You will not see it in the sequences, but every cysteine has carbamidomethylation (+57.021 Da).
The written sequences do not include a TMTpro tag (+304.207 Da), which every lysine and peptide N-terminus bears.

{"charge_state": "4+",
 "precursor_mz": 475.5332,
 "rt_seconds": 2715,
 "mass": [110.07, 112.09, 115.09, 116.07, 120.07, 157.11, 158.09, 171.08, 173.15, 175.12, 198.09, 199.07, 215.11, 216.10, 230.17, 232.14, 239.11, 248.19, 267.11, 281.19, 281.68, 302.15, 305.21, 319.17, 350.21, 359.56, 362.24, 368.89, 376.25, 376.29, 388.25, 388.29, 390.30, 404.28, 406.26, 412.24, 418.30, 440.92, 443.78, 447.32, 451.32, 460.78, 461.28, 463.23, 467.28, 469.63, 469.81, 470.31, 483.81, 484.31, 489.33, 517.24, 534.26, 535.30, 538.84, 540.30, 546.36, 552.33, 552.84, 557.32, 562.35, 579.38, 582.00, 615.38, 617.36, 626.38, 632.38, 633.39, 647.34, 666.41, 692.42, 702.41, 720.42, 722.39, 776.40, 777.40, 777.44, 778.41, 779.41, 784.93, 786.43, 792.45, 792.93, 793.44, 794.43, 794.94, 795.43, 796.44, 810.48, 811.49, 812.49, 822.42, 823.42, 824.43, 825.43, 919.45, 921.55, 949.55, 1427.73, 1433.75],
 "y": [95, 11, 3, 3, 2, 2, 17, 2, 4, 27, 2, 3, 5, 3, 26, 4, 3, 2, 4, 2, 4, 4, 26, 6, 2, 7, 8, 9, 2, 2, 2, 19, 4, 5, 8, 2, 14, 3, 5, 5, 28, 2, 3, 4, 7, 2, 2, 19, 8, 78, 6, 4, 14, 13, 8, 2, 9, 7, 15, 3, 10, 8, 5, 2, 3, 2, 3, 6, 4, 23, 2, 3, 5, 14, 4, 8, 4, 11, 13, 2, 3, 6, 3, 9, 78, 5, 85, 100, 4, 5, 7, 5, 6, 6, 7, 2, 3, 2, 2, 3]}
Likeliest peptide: TEKHESQK, very strong, 99%
Formula: C64[13C]21H142N16[15N]6O25
Theoretical neutral mass: 1898.1043 Da
Error: -0.3 ppm
Intensity explained: 31%
Cleavages seen: 7 of 7
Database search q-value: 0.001
Source protein: Src substrate cortactin (CTTN, Q14247)
Position in protein: 219-226
Peaks accounted for: 110.07 is imm H, 281.68 is y2-NH3++, 305.21 is intact tag, 368.89 is b4+++, 406.26 is b1, 440.92 is b6+++, 451.32 is y1, 484.31 is b3++, 535.30 is b2, 552.84 is b4++, 562.35 is y2-NH3, 579.38 is y2, 617.36 is b5++, 666.41 is y3, 777.44 is y4-H2O
Probably mixed in: LAGSSGR (2+), giving 175.12 is y1, 232.14 is y2, 319.17 is y3, 463.23 is y5, 489.33 is b2, 534.26 is y6, 546.36 is b3, 633.39 is b4, 720.42 is b5

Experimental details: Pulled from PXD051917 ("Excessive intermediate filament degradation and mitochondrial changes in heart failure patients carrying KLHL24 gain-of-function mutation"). The sample was obtained from Homo sapiens. The peptides come from proteins digested with trypsin. Note that the data were acquired on Orbitrap Exploris 480 with HCD fragmentation.